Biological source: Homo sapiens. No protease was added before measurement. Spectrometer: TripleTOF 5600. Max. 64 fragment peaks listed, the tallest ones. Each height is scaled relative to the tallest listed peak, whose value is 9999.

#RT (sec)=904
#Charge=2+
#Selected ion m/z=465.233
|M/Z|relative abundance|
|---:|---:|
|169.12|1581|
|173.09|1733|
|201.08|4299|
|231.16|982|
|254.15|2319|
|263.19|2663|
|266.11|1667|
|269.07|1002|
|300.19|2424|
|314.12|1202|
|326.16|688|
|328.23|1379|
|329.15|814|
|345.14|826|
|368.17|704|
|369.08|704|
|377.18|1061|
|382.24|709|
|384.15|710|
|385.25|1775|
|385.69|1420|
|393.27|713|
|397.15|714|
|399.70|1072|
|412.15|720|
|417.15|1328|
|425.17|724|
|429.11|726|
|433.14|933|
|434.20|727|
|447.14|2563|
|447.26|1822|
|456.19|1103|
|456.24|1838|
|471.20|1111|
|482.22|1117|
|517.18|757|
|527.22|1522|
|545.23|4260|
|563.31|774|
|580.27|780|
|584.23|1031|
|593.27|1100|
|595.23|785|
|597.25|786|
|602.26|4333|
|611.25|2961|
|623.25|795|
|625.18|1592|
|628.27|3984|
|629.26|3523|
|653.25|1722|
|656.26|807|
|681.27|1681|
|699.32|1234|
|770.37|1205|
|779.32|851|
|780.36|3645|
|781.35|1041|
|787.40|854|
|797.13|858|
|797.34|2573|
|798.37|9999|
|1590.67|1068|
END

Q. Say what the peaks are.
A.
m/z 798.37: b8
m/z 602.26: b6
m/z 201.08: b2
m/z 545.23: b5
m/z 780.36: b8-H2O
m/z 254.15: int. GPV
m/z 456.24: prec-H2O²⁺
m/z 385.25: y4
m/z 173.09: a2
m/z 681.27: b7-H2O
m/z 527.22: b5-H2O
m/z 328.23: y3
m/z 417.15: b4
m/z 699.32: b7
m/z 770.37: a8
m/z 781.35: b8-NH3
m/z 584.23: b6-H2O
m/z 231.16: y2
m/z 345.14: int. ESQ

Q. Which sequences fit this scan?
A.
1) AEESQGPVL	highly likely, 90%
2) QAEESPGVI	less likely, 10%
The fragments do not clearly separate these candidates.